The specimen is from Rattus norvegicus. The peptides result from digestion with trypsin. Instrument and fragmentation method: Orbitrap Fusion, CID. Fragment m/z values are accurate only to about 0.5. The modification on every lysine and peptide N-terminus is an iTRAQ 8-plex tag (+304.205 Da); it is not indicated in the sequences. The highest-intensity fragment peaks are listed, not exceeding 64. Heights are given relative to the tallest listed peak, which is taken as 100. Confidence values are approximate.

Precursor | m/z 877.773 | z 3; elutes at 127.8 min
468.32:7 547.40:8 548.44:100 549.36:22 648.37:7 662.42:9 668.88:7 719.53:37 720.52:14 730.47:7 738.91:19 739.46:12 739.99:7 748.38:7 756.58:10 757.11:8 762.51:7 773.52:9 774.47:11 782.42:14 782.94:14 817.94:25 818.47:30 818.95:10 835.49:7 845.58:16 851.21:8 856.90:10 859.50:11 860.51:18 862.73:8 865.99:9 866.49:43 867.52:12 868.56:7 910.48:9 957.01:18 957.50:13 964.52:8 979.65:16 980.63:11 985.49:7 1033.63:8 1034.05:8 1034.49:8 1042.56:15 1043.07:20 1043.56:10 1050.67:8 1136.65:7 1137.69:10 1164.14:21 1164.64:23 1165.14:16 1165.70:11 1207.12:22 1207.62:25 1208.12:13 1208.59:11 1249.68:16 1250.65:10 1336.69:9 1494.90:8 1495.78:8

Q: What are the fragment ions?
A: 468.32 is b1, 548.44 is y2, 549.36 is y2 isotope, 648.37 is y10^2, 662.42 is y3, 668.88 is b9^2, 719.53 is y4, 720.52 is y4 isotope, 730.47 is b3, 738.91 is b11-18^2, 782.42 is b12-18^2, 817.94 is b13-18^2, 866.49 is y5, 867.52 is y5 isotope, 957.01 is b15^2, 964.52 is b5, 979.65 is y6, 980.63 is y6 isotope, 985.49 is b16^2, 1042.56 is b17^2, 1050.67 is y7, 1136.65 is b7, 1137.69 is y8, 1249.68 is b8, 1250.65 is b8 isotope, 1336.69 is b9, 1494.90 is b11

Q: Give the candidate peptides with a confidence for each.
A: YFDSFGDLSSASAIM[Oxidation]GNPK, probability 0.99

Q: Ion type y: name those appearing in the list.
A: y2, y3, y4, y5, y6, y7, y8 and y10.